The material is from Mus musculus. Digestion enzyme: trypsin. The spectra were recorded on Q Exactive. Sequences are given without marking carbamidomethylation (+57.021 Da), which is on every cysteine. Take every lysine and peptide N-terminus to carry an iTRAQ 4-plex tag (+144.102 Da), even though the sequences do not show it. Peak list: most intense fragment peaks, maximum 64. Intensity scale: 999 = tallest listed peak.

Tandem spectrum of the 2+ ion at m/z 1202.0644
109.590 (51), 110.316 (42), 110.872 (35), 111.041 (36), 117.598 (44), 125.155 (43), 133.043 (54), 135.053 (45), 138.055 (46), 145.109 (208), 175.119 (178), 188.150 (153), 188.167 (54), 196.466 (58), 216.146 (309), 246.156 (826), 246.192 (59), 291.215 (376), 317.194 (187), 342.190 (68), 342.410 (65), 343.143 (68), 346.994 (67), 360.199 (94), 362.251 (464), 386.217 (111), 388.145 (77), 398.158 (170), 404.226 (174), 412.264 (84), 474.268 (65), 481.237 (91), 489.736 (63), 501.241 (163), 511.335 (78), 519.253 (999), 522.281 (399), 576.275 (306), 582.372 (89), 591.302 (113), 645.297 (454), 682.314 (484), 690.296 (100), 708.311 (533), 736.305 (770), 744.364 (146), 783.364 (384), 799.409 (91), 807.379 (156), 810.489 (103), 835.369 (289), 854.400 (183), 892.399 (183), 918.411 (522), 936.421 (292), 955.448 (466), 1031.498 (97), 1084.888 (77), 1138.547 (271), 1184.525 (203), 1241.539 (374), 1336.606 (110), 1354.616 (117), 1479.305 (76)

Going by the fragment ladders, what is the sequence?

The precursor is at m/z 1202.0644, its charge is 2+, and its neutral mass is 2402.114 Da.

y series, C-terminal residue first, counted from water plus a proton (19.018):
y1 291.215: +272.197 = K(+144.10)
y2 362.251: +71.036 = A
y3 522.281: +160.030 = C(+57.02)
y4 682.314: +160.033 = C(+57.02)
y5 783.364: +101.050 = T
y6 854.400: +71.036 = A
y7 955.448: +101.048 = T
y(n) 1184.525: +229.077 = a mass that would fit D + N
y(n) 1241.539: +57.014 = G
y(n) 1354.616: +113.077 = L/I
From the last y ion to the whole peptide (MH+): 1048.51 = a gap that this step does not resolve

Starting from a proton (1.007), the b series reads from the N-terminus:
b1 216.146: +215.139 = A with the terminal +144.10
b2 317.194: +101.048 = T
b3 404.226: +87.032 = S
b4 519.253: +115.027 = possibly D
b5 576.275: +57.022 = G
b6 736.305: +160.030 = C(+57.02)
b7 835.369: +99.064 = V
b8 936.421: +101.052 = T

Between the cleavages of b 936.421 and y 1354.616, by the precursor mass: 113.09 = L/I

Sequence with mass gaps: ATS[115.027 Da]GCVTLLG[229.077 Da]TATCCAK. Mass does not tell L from I, so L stands for either.

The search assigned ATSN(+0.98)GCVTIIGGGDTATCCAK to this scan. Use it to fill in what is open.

The gap of 115.027 is N(+0.98), calculated 115.027.
The gap of 229.077 is GGD, calculated 229.070.
Calculated mass 2402.112 Da; observed 2402.114 Da.

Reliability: confident
Assigned peaks:
| m/z | ion |
|---|---|
| 291.215 | y1 |
| 362.251 | y2 |
| 522.281 | y3 |
| 682.314 | y4 |
| 783.364 | y5 |
| 854.400 | y6 |
| 955.448 | y7 |
| 1184.525 | y10 |
| 1241.539 | y11 |
| 1354.616 | y12 |
| 216.146 | b1 |
| 317.194 | b2 |
| 404.226 | b3 |
| 519.253 | b4 |
| 576.275 | b5 |
| 736.305 | b6 |
| 835.369 | b7 |
| 936.421 | b8 |
| 1336.606 | y12-H2O |
| 386.217 | b3-H2O |
| 501.241 | b4-H2O |
| 918.411 | b8-H2O |
| 1031.498 | b9-H2O |
| 188.150 | a1 |
| 708.311 | a6 |
| 807.379 | a7 |
| 133.043 | C(cam) immonium |
| 145.109 | cleaved tag |